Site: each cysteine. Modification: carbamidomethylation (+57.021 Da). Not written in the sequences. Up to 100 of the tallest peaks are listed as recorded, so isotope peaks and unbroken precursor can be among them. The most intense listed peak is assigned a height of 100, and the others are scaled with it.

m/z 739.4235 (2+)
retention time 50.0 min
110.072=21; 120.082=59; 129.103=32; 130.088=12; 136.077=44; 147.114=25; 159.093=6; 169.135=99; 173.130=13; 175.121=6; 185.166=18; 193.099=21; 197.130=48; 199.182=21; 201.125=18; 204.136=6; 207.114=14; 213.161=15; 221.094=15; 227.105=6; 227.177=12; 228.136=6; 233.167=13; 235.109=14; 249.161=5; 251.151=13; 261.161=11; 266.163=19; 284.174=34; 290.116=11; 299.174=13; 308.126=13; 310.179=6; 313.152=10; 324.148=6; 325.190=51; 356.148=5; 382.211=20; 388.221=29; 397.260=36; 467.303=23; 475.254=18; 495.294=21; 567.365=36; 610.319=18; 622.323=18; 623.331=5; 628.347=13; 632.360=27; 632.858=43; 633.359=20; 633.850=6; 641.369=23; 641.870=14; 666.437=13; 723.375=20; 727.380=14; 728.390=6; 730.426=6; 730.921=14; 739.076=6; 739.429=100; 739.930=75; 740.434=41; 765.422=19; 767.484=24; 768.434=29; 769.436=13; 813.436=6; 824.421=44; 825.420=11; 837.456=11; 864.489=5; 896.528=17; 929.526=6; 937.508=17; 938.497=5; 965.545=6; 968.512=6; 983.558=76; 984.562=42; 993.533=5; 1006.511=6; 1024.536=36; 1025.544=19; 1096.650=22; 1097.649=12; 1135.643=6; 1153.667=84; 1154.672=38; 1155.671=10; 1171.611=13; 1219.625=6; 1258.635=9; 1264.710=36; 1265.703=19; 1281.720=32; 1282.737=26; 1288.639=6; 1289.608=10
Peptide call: PVQGLSETVGILHK
Certainty: firm, 99%
Formula: C66H112N18O20; Calculated mass: 1476.8300 Da; Precursor mass error: +1.6 ppm; Share of listed intensity explained: 64%; Bond coverage: 12 of 13; Observed mass: 1476.832 Da; Order not fixed by the main ion series: P1-V2
Annotated peaks: y1 at 147.114, y2 at 284.174, y3 at 397.260, y5 at 567.365, y6 at 666.437, y7 at 767.484, y8 at 896.528, y9 at 983.558, y10 at 1096.650, y11 at 1153.667, y12 at 1281.720, y12++ at 641.369, b2 at 197.130, b3 at 325.190, b4 at 382.211, b5 at 495.294, b10 at 968.512, y1-H2O at 129.103, y1-NH3 at 130.088, y2-H2O at 266.163, y9-H2O at 965.545, y12-NH3 at 1264.710, y12-H2O++ at 632.360, y12-NH3++ at 632.858, a2 at 169.135, a5 at 467.303, prec-H2O++ at 730.426, prec-NH3++ at 730.921, prec++ at 739.429, internal LS-CO at 173.130, internal IL-CO at 199.182, internal LS at 201.125, internal IL at 227.177, internal VQ at 228.136, internal LH at 251.151, internal QGL at 299.174, Imm-H at 110.072, y12-NH3++ M+1 at 633.359, y12++ M+1 at 641.870, prec++ M+1 at 739.930, prec++ M+2 at 740.434, y9 M+1 at 984.562, y10 M+1 at 1097.649, y11 M+1 at 1154.672, y11 M+2 at 1155.671, y12-NH3 M+1 at 1265.703

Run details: Organism: Homo sapiens. The spectra were recorded with HCD fragmentation.